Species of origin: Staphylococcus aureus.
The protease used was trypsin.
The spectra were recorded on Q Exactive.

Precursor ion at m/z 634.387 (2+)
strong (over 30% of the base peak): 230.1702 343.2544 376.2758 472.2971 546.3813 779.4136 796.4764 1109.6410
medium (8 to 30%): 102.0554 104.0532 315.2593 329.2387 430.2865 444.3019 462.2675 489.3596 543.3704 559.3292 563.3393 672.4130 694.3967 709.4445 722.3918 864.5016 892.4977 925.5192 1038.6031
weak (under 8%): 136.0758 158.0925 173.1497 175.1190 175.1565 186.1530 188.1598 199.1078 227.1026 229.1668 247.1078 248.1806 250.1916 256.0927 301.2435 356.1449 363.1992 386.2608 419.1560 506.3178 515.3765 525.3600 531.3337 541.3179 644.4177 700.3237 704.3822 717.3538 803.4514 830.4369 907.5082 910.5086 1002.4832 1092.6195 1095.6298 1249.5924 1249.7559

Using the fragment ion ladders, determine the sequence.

The neutral mass calculated from the precursor m/z 634.387 and charge 2+ is 1266.759 Da.

Take water plus a proton (19.018) as the start and read the y series from the C-terminus:
y1 376.2758: +357.2580 = K(+229.16)
y2 489.3596: +113.0838 = L/I
y3 546.3813: +57.0217 = G
y4 709.4445: +163.0632 = Y
y5 796.4764: +87.0319 = S
y6 925.5192: +129.0428 = E
Step from the last y ion to MH+: 342.25 = L/I with the terminal +229.16

The b ions, taken from the N-terminus, build up from a proton (1.007):
b1 343.2544: +342.2471 = L/I with the terminal +229.16
b2 472.2971: +129.0427 = E
b3 559.3292: +87.0321 = S
b4 722.3918: +163.0626 = Y
b5 779.4136: +57.0218 = G
b6 892.4977: +113.0841 = L/I
Taking water and the last b ion from MH+ leaves 357.26 = K(+229.16)

Result: (tmt)-LESYGIK(tmt), 1266.759 Da (calculated). Telling L from I takes more than these masses.

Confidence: high
Peak assignments:
- 230.17: cleaved tag
- 376.28: y1
- 343.25: b1
- 472.30: b2
- 796.48: y5
- 779.41: b5
- 546.38: y3
- 925.52: y6
- 315.26: a1
- 559.33: b3
- 892.50: b6
- 709.44: y4
- 722.39: b4
- 864.50: a6
- 694.40: a4
- 444.30: a2
- 489.36: y2
- 102.06: E immonium
- 136.08: Y immonium
- 531.33: a3
- 907.51: y6-H2O
- 704.38: b4-H2O
- 541.32: b3-H2O